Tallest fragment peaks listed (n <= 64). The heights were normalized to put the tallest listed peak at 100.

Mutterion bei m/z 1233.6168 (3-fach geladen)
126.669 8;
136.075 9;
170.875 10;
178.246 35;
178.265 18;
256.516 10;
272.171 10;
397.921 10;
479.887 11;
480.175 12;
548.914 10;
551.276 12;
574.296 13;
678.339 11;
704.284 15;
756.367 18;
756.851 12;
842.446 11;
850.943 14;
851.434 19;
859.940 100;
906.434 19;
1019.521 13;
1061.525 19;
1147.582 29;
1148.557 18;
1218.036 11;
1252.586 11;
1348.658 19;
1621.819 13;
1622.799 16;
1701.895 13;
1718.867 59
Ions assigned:
136.075: immonium Y
480.175: int(SNYD)
850.943: y15-H2O++
851.434: y15-NH3++
859.940: y15++
906.434: b8+
1019.521: b9+
1147.582: b10+
1348.658: b12+
1621.819: y14+
1718.867: y15+
Possible peptides: {"IPGFTFQDLQSNYDLGLAPPLQDFYTVLSSSHK": "uncertain"}
Neutral mass: 3697.829 Da

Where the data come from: Experimental condition: organism: Saccharomyces cerevisiae. The proteins were cleaved with trypsin. Spectra were acquired by HCD fragmentation.